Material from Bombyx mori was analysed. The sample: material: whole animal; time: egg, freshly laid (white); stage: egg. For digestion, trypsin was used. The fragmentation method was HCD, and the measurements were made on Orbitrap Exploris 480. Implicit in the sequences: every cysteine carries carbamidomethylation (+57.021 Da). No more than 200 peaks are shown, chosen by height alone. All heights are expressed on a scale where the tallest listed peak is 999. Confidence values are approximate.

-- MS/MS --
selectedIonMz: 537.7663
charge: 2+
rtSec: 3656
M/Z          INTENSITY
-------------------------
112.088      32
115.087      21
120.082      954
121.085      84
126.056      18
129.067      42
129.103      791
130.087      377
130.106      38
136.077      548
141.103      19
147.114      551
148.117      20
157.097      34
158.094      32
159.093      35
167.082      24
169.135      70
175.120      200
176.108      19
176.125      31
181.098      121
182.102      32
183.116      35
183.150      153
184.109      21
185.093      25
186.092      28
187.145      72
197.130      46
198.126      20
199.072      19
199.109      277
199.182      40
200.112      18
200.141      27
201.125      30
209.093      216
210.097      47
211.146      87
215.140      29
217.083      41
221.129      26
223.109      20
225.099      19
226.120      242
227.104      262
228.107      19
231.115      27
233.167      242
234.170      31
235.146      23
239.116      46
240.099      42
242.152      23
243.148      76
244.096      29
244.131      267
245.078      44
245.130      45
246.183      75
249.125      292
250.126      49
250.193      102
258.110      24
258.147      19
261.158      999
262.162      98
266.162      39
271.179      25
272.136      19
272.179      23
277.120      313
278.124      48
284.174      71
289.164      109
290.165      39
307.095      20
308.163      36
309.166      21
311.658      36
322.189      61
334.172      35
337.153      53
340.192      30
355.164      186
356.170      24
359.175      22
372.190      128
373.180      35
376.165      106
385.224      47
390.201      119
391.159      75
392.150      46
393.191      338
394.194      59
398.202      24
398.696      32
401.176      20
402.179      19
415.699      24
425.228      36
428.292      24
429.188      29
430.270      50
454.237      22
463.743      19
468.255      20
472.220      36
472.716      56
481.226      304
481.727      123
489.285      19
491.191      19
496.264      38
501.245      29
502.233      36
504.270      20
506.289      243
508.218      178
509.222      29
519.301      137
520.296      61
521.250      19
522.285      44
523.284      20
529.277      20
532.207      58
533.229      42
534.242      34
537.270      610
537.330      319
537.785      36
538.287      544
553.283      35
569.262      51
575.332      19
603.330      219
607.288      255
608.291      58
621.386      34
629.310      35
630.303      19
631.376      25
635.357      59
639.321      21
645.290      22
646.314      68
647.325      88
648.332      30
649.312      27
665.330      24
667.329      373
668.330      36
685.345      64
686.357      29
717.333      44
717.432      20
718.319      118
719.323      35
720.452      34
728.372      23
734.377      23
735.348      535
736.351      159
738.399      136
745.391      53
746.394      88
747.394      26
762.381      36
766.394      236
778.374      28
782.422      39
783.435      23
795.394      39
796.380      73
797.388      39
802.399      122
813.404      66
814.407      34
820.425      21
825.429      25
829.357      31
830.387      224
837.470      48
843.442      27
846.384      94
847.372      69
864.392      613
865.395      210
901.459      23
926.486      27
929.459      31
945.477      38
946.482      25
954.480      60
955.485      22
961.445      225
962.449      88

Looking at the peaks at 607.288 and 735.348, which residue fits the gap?
The two peaks differ by 128.060; this matches glutamine (Q), residue mass 128.059.

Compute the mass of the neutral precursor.
M = (m/z − 1.00728) × 2 = 1073.518 Da.

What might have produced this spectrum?
1) LPEQVDW(diox)R [90%]

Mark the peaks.
R-NH3 immonium at 112.09 | y1-NH3 at 158.09 | W immonium at 159.09 | y1 at 175.12 | y1 13C at 176.13 | a2 at 183.15 | b2 at 211.15 | PEQ-H2O internal at 337.15 | b3 at 340.19 | PEQ internal at 355.16 | PEQ internal 13C at 356.17 | y5-H2O²⁺ at 359.18 | y2-NH3 at 376.17 | y2 at 393.19 | y2 13C at 394.19 | PEQV internal at 454.24 | y7-H2O²⁺ at 472.22 | y7-NH3²⁺ at 472.72 | y7²⁺ at 481.23 | y7²⁺ 13C at 481.73 | y3-NH3 at 491.19 | y3 at 508.22 | y3 13C at 509.22 | PEQVD internal at 569.26 | y4 at 607.29 | y4 13C at 608.29 | y5-H2O at 717.33 | y5-NH3 at 718.32 | y5-NH3 13C at 719.32 | y5 at 735.35 | y5 13C at 736.35 | y6-H2O at 846.38 | y6-NH3 at 847.37 | y6 at 864.39 | y6 13C at 865.40 | y7 at 961.45 | y7 13C at 962.45